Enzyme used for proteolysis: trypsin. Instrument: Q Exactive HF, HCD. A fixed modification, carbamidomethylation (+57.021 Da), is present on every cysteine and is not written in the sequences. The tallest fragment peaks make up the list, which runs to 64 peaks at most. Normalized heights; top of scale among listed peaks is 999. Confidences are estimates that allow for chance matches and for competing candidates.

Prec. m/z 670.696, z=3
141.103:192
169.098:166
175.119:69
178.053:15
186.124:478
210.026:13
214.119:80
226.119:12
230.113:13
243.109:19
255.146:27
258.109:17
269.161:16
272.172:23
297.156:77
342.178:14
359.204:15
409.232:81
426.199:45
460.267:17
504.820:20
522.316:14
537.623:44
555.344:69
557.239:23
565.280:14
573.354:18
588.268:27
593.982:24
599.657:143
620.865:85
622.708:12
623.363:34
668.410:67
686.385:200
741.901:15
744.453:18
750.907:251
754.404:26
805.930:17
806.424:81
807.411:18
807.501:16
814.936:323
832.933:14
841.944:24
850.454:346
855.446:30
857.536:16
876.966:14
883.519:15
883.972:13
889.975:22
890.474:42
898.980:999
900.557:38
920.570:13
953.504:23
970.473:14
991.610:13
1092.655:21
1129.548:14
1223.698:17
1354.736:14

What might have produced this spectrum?
1) NVPAQEMMTALRPVLSPR, probability 99%

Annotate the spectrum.
mz,ion
141.103,int PA-28
169.098,int PA
175.119,y1
186.124,a2
214.119,b2
230.113,int QE-28
255.146,y2-17
258.109,int QE
272.172,y2
297.156,int PAQ
342.178,y3-17
359.204,y3
426.199,int PAQE
504.820,y9^2+
555.344,y10^2+
557.239,int PAQEM
599.657,y16^3+
620.865,y11^2+
668.410,y6
686.385,y12^2+
741.901,y13-18^2+
750.907,y13^2+
805.930,y14-18^2+
806.424,y14-17^2+
814.936,y14^2+
841.944,y15-17^2+
850.454,y15^2+
889.975,y16-18^2+
890.474,y16-17^2+
898.980,y16^2+
920.570,y8-17
991.610,y9-17
1092.655,y10-17
1223.698,y11-17
1354.736,y12-17